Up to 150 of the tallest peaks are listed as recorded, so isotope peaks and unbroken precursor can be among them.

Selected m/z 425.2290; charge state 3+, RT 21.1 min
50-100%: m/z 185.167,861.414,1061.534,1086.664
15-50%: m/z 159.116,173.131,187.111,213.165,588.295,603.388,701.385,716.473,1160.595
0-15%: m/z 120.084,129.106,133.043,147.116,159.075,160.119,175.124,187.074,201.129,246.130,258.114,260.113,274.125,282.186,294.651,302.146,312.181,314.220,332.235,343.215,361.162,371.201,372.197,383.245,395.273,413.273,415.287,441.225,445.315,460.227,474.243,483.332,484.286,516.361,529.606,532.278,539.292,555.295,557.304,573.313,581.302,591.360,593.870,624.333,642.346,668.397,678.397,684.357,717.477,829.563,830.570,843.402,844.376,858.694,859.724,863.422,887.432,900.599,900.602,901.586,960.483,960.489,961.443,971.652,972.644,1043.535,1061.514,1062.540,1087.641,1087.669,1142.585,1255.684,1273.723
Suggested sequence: IVTVC[Carbamidomethyl]IFEHR
Confidence in the match: 0.99
Alternatives: n/a
Modified residues: carbamidomethylation on C5 | Monoisotopic mass: 1272.6649 Da | Error: +0.2 ppm | Order taken from the database: none
Interpreted peaks: 120.084 imm F | 133.043 imm C(cam) | 175.124 y1 | 185.167 a2 | 246.130 int. C[Carbamidomethyl]I-28 | 274.125 int. C[Carbamidomethyl]I | 294.651 y4^2 | 312.181 y2 | 395.273 b4-18 | 441.225 y3 | 460.227 int. VTVC[Carbamidomethyl] | 474.243 int. TVC[Carbamidomethyl]I | 573.313 b5 | 588.295 y4 | 684.357 y5-17 | 701.385 y5 | 843.402 y6-18 | 861.414 y6 | 960.483 y7 | 1061.534 y8 | 1062.540 y8 isotope | 1142.585 y9-18 | 1160.595 y9

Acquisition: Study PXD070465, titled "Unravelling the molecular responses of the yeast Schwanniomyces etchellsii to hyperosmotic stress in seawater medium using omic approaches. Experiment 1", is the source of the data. Sample details: organism: Schwanniomyces etchellsii; strain: CECT 11406; material: yeast cells. Protease: trypsin. What were the spectra measured on? TripleTOF 6600+.